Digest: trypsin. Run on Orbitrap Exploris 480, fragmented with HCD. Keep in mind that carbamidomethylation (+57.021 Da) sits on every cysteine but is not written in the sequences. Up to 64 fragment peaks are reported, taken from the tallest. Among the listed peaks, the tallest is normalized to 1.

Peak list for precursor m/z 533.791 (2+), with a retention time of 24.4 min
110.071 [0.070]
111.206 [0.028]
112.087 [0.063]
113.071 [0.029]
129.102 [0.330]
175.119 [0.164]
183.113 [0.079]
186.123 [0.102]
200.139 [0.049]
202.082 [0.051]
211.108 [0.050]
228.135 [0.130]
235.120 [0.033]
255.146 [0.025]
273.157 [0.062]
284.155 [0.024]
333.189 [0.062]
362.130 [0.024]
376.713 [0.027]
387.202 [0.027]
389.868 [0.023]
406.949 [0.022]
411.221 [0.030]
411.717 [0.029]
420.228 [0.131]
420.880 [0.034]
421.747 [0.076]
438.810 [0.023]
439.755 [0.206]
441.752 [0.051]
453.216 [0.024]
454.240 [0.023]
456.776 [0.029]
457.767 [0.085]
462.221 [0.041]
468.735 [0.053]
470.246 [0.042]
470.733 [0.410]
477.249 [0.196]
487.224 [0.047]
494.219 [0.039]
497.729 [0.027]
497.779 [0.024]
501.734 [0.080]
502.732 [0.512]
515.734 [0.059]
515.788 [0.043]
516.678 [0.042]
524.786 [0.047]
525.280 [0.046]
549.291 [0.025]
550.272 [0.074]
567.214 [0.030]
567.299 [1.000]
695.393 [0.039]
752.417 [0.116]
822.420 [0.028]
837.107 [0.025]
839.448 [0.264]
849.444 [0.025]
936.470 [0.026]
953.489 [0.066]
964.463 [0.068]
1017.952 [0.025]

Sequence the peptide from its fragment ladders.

Precursor record: m/z 533.791 | charge 2+ | neutral mass 1065.567 Da.

The y-ion series, read from the C-terminus, with a start of 19.018 (water plus a proton):
y1 175.119: +156.101 = R
y3 333.189: +158.070 = tentatively A + S, or G + T, order unknown
y4 470.246: +137.057 = H
y5 567.299: +97.053 = P
y6 695.393: +128.094 = K
y7 752.417: +57.024 = G
y8 839.448: +87.031 = S
y9 953.489: +114.041 = N
From the last y ion up to MH+: 113.09 = L/I

Result: LNSGKPH[158.070 Da]R, incomplete where a mass is shown. Read L as L or I.

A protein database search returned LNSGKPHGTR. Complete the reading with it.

GT accounts for the 158.070 gap (calc. 158.069).
Calculated mass 1065.568 Da; observed 1065.567 Da.

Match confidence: firm, 99%
Annotation: {"imm H": 110.071, "imm R-NH3": 112.087, "y_1": 175.119, "GK internal": 186.123, "a_2": 200.139, "NS internal": 202.082, "b_2-NH3": 211.108, "b_2": 228.135, "PH internal": 235.120, "SGK-H2O internal": 255.146, "SGK internal": 273.157, "y_5++": 284.155, "y_3": 333.189, "y_7++": 376.713, "b_8-H2O++": 387.202, "y_8-H2O++": 411.221, "y_8-NH3++": 411.717, "y_8++": 420.228, "y_4-NH3": 453.216, "y_9-NH3++": 468.735, "y_4": 470.246, "y_9++": 477.249, "parent-H2O++": 524.786, "parent-NH3++": 525.280, "y_5-H2O": 549.291, "y_5-NH3": 550.272, "y_5": 567.299, "y_6": 695.393, "y_7": 752.417, "y_8-NH3": 822.420, "y_8": 839.448, "y_9-NH3": 936.470, "y_9": 953.489}